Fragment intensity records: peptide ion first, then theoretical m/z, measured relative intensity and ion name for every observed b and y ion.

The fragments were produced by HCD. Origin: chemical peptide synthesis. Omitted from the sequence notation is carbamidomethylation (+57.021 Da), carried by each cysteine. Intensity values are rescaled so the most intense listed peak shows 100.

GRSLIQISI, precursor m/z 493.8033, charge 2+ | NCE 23
132.102	54	y1
219.134	100	y2
328.198	33	b6(2+)
332.218	10	y3
384.740	21	b7(2+)
428.256	35	b8(2+)
527.330	15	b5
655.389	48	b6
768.473	88	b7
855.505	21	b8

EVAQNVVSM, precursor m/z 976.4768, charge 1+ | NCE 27
229.118	11	b2
237.090	2	y2
300.155	4	b3
336.159	5	y3
428.214	16	b4
542.257	49	b5
549.270	4	y5
641.325	100	b6
677.329	6	y6
740.394	33	b7
748.366	3	y7
827.426	6	b8

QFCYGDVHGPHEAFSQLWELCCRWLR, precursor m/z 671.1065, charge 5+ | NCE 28
175.119	4	y1
276.134	4	b2
395.711	1	y5(2+)
460.222	6	y9(3+)
474.282	1	y3
475.726	4	y6(2+)
497.916	1	y10(3+)
500.210	2	b13(3+)
532.268	19	y7(2+)
578.244	3	b15(3+)
596.789	43	y8(2+)
649.772	1	b11(2+)
689.829	100	y9(2+)
746.371	37	y10(2+)
749.812	2	b13(2+)
782.374	5	y18(3+)
801.360	2	b20(3+)
810.400	10	y11(2+)
828.060	2	y19(3+)
853.916	12	y12(2+)
866.862	7	b15(2+)
918.432	3	y22(3+)
927.451	6	y13(2+)
930.892	3	b16(2+)
962.969	2	y14(2+)
987.434	2	b17(2+)

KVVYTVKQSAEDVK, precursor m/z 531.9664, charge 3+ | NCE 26
147.113	21	y1
228.171	17	b2
246.181	100	y2
296.179	1	b5(2+)
324.664	1	y6(2+)
327.239	8	b3
361.208	5	y3
388.693	6	y7(2+)
409.760	1	b7(2+)
452.740	13	y8(2+)
473.790	5	b8(2+)
490.251	2	y4
502.275	3	y9(2+)
517.306	4	b9(2+)
552.798	8	y10(2+)
561.288	6	y5
591.350	7	b5
617.346	3	b11(2+)
634.330	23	y11(2+)
648.320	21	y6
674.859	87	b12(2+)
683.864	60	y12(2+)
690.419	15	b6
724.393	6	b13(2+)
733.398	47	y13(2+)
776.378	17	y7
818.513	6	b7
904.473	7	y8
1003.542	1	y9
1104.589	2	y10

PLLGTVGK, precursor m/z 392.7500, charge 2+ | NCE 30
147.113	20	y1
204.134	33	y2
211.144	56	b2
303.203	19	y3
324.228	6	b3
381.250	2	b4
404.250	7	y4
461.272	40	y5
482.297	3	b5
574.356	100	y6
687.440	54	y7

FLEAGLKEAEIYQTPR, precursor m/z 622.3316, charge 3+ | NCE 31
175.119	18	y1
261.160	59	b2
272.172	14	y2
332.674	10	y5(2+)
373.219	27	y3
389.216	5	y6(2+)
390.202	12	b3
501.278	48	y4
518.261	5	b5
601.327	3	b11(2+)
617.825	17	y10(2+)
631.345	5	b6
664.341	75	y5
674.367	9	y11(2+)
702.878	21	y12(2+)
738.396	39	y13(2+)
777.425	25	y6
797.412	5	b14(2+)
802.918	100	y14(2+)
859.460	20	y15(2+)
888.483	6	b8
906.468	17	y7
959.520	7	b9
977.505	20	y8
1088.562	22	b10
1106.548	26	y9
1201.646	6	b11
1234.643	9	y10

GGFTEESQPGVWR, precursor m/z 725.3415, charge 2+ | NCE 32
115.050	1	b2
175.119	8	y1
262.119	10	b3
361.198	21	y2
363.166	11	b4
460.267	2	y3
492.209	4	b5
517.288	5	y4
594.786	1	y10(2+)
614.341	100	y5
621.251	3	b6
708.284	2	b7
742.399	13	y6
829.432	45	y7
836.342	2	b8
958.474	39	y8
1087.517	28	y9
1089.485	1	b11
1188.564	13	y10
1335.633	1	y11

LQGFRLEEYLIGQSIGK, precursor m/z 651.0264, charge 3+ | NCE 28
147.113	3	y1
204.134	15	y2
242.150	26	b2
266.658	1	y5(2+)
295.169	1	y6(2+)
299.171	4	b3
301.674	1	b5(2+)
317.218	7	y3
351.711	9	y7(2+)
358.216	1	b6(2+)
404.250	10	y4
408.253	2	y8(2+)
422.737	2	b7(2+)
487.259	8	b8(2+)
489.785	1	y9(2+)
532.309	7	y5
568.790	21	b9(2+)
589.330	92	y6
602.341	2	b5
625.332	6	b10(2+)
681.874	1	b11(2+)
702.414	68	y7
753.420	2	y13(2+)
774.414	1	b13(2+)
815.499	17	y8
817.930	1	b14(2+)
826.954	3	y14(2+)
844.468	4	b7
855.465	100	y15(2+)
902.983	1	b16(2+)
919.494	17	y16(2+)
973.510	21	b8
978.562	5	y9
1107.604	2	y10
1136.573	28	b9
1249.658	18	b10
1349.731	1	y12
1362.742	1	b11
1419.763	1	b12
1634.854	1	b14

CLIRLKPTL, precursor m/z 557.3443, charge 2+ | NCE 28
132.102	4	y1
233.150	8	y2
274.122	11	b2
330.202	53	y3
387.206	2	b3
392.747	4	b6(2+)
441.273	18	b7(2+)
458.297	4	y4
491.797	21	b8(2+)
543.307	8	b4
656.391	8	b5
727.482	6	y6
784.486	100	b6
840.567	12	y7